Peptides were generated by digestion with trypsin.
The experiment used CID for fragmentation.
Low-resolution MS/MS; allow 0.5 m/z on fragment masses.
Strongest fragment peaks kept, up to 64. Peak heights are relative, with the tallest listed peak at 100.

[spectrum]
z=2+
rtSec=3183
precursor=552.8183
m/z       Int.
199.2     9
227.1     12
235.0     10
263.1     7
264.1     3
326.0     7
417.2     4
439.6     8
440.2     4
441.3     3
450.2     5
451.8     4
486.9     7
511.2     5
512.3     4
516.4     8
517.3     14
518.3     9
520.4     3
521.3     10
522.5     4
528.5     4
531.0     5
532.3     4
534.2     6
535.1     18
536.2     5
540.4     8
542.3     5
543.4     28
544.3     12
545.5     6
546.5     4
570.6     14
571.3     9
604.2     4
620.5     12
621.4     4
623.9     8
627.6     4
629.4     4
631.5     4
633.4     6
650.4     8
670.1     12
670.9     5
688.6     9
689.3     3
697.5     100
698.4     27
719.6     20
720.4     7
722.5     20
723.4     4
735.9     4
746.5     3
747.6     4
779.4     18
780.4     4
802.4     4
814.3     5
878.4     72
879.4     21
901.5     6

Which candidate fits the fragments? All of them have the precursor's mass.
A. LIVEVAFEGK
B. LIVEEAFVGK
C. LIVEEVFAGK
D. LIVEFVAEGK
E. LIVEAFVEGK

The peptide is LIVEEAFVGK (B). Count the b and y ions that match: 7 for A, 10 for B, 8 for C, 7 for D and 7 for E.

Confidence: almost certain, 98%
Assignments:
y8 878.4
y8 iso1 879.4
y7 779.4
b2 227.1
y5 521.3
a2 199.2
y6 650.4
b8 901.5
y4 450.2
y5 iso1 522.5
y7 iso1 780.4
b7 802.4